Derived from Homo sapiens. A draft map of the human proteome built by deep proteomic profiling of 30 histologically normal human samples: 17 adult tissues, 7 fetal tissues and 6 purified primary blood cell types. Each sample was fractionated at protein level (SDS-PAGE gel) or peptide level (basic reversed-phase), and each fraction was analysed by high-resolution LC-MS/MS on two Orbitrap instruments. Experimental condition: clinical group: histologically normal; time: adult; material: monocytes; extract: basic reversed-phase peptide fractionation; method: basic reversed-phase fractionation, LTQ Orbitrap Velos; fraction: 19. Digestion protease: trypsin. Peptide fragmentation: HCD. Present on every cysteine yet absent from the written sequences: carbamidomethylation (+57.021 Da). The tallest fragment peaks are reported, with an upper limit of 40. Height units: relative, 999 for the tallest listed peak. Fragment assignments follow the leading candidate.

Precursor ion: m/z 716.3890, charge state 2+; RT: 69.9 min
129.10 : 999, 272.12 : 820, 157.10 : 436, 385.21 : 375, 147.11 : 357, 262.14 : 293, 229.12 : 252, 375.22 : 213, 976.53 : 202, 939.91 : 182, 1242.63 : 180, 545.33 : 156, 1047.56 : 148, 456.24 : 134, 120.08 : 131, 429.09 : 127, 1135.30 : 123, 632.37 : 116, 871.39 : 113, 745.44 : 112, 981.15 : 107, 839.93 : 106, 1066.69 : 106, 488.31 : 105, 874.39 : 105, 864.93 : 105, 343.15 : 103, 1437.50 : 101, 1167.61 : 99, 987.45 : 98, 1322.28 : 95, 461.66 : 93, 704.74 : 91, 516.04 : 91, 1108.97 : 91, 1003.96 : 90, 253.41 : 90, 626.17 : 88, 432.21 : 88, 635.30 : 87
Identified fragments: 147.11: y1 +K | 262.14: y2 +D | 375.22: y3 +L | 488.31: y4 +I | 545.33: y5 +G | 632.37: y6 +S | 745.44: y7 +L | 976.53: y10 +GSS | 1047.56: y11 +A | 157.10: b1 +(+43.01)-I | 272.12: b2 +D | 385.21: b3 +L | 456.24: b4 +A | 129.10: a1 | 229.12: int DL
Putative peptide: (+43.01)-IDLAGSSLSGILDK
Assignment confidence: very high
Next best: none
Modifications: carbamylation on the N-terminus
Chemical formula: C61H106N16O23
Calculated mass: 1430.7617 Da
Mass error: +1.2 ppm
Protein: SH3 domain-containing kinase-binding protein 1 (SH3KBP1, Q96B97)
Protein positions: 439-452
Organism: Homo sapiens
Precursor neutral mass: 1430.763 Da